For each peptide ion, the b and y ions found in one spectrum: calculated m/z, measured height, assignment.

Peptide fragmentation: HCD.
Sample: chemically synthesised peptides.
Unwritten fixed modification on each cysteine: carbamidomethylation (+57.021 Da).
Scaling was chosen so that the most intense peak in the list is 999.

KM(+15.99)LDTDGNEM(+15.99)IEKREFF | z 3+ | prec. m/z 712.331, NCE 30
• 930.428	999 [y15 2+]
• 855.436	874 [y6]
• 726.393	708 [y5]
• 968.520	624 [y7]
• 708.335	541 [y11 2+]
• 816.372	541 [y13 2+]
• 166.086	458 [y1]
• 598.298	458 [y4]
• 873.886	375 [y14 2+]
• 1003.945	375 [y16 2+]
• 276.138	291 [b2]
• 195.114	250 [b3 2+]
• 558.281	250 [y8 2+]
• 720.323	250 [b6]
• 363.700	208 [y5 2+]
• 510.719	208 [b9 2+]
• 891.388	208 [b8]
• 313.155	166 [y2]
• 484.764	166 [y7 2+]
• 504.249	166 [b4]
• 765.848	166 [y12 2+]
• 777.345	166 [b7]
• 1020.430	166 [b9]
• 389.222	125 [b3]
• 605.296	125 [b5]
• 622.803	125 [y9 2+]
• 1115.555	125 [y8]
• 428.222	83 [y6 2+]
• 584.236	83 [b10 2+]
• 446.197	42 [b8 2+]
• 1167.466	42 [b10]

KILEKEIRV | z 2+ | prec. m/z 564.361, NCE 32
• 886.536	999 [y7]
• 773.452	370 [y6]
• 999.620	290 [y8]
• 644.409	280 [y5]
• 387.271	190 [y3]
• 443.771	170 [y7 2+]
• 500.314	130 [y8 2+]
• 516.314	120 [y4]
• 242.186	70 [b2]
• 355.270	50 [b3]
• 505.821	40 [b8 2+]
• 322.708	30 [y5 2+]
• 484.313	30 [b4]
• 741.451	30 [b6]
• 274.187	20 [y2]
• 371.229	20 [b6 2+]
• 612.408	20 [b5]
• 387.229	10 [y6 2+]

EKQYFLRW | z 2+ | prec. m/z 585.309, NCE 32
• 912.473	999 [y6]
• 784.414	869 [y5]
• 621.351	460 [y4]
• 205.097	310 [y1]
• 474.282	230 [y3]
• 386.203	160 [b3]
• 361.198	140 [y2]
• 258.145	110 [b2]
• 520.787	100 [y7 2+]

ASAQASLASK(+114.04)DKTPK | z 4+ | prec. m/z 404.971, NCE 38
• 244.166	999 [y2]
• 159.076	430 [b2]
• 358.172	300 [b4]
• 147.113	260 [y1]
• 588.335	260 [y5]
• 494.775	250 [y8 2+]
• 459.256	190 [y7 2+]
• 988.542	170 [y8]
• 917.505	150 [y7]
• 473.308	120 [y4]
• 345.213	110 [y3]
• 429.209	110 [b5]
• 516.241	80 [b6]
• 415.740	70 [y6 2+]
• 830.473	70 [y6]
• 230.114	60 [b3]

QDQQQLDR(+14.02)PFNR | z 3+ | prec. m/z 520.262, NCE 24
• 530.288	999 [y8 2+]
• 466.259	909 [y7 2+]
• 594.318	599 [y9 2+]
• 409.717	559 [y6 2+]
• 658.347	430 [y10 2+]
• 715.860	370 [y11 2+]
• 352.204	240 [y5 2+]
• 244.093	160 [b2]
• 372.151	120 [b3]
• 500.210	30 [b4]